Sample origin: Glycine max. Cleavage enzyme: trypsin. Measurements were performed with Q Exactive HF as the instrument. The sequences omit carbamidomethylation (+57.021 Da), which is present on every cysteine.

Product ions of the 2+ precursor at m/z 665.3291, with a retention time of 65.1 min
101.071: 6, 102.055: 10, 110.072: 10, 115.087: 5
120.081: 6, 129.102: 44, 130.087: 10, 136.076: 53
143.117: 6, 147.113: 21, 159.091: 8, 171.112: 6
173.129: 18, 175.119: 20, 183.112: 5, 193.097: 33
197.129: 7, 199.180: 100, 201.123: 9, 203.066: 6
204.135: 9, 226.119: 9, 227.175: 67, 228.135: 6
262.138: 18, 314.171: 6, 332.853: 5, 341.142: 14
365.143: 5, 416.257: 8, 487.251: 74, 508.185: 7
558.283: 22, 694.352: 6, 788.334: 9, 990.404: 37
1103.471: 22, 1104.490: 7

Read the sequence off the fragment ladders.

Precursor m/z 665.3291, charge 2+, neutral mass 1328.644 Da.

The y ladder begins at 19.018 (water plus a proton) and is read from the C-terminus:
y1 147.113: +128.095 = K
y2 262.138: +115.025 = D
y4 487.251: +225.113 = a gap, perhaps P + Q
y5 558.283: +71.032 = A
y7 788.334: +230.051 = maybe D + D
y9 990.404: +202.070 = a gap, perhaps A + M, or D + S
y10 1103.471: +113.067 = L/I
MH+ - last y ion: 226.18 = maybe L/I + L/I

Result: [226.18]L[202.070][230.051]A[225.113]DK, incomplete where a mass is shown. Each L may be isoleucine.

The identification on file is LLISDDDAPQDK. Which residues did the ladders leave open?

LL weighs 226.168, for the gap of 226.18.
SD weighs 202.059, for the gap of 202.070.
DD weighs 230.054, for the gap of 230.051.
PQ weighs 225.111, for the gap of 225.113.
The whole peptide comes to 1328.646 Da, against 1328.644 measured.

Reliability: near certain, 99%
Peaks accounted for: 199.180 a2 | 487.251 y4 | 227.175 b2 | 129.102 y1-18 | 990.404 y9 | 1103.471 y10 | 558.283 y5 | 147.113 y1 | 173.129 IS-28 internal | 262.138 y2 | 341.142 PQD internal | 130.087 y1-17 | 788.334 y7 | 226.119 PQ internal | 201.123 IS internal | 203.066 SD internal | 101.071 Q immonium | 183.112 IS-18 internal